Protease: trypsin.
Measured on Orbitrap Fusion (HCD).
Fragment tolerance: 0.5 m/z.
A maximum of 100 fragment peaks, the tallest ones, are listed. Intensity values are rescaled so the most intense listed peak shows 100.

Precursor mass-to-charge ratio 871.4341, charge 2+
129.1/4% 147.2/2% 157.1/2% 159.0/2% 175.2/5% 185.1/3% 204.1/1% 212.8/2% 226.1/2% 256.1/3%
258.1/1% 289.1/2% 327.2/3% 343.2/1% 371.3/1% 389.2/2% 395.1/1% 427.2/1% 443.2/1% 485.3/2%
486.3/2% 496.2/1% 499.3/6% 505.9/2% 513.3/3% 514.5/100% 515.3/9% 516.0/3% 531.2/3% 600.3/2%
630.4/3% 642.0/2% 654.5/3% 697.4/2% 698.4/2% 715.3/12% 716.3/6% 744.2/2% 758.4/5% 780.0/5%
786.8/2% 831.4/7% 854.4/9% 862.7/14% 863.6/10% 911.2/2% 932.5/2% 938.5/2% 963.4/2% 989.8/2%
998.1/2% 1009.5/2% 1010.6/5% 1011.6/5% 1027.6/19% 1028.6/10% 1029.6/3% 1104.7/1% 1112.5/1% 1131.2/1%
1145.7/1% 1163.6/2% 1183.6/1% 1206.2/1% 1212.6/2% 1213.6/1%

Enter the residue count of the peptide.
17 residues long.

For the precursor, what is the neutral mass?
By the relation M = (m/z − 1.00728) × 2, M is 1740.854 Da.

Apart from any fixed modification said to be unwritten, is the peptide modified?
No reportable modification.

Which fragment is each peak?
175.2 is y1 | 185.1 is b2 | 256.1 is b3 | 327.2 is b4 | 514.5 is y10(2+) | 531.2 is y5 | 630.4 is y6 | 715.3 is b7 | 716.3 is b7 13C | 862.7 is precursor-H2O(2+) | 938.5 is b10-H2O | 1009.5 is y10-H2O | 1010.6 is y10-NH3 | 1027.6 is y10 | 1028.6 is y10 13C | 1112.5 is b11

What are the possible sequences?
  SPAAWSDPGSRVPSATR (99%)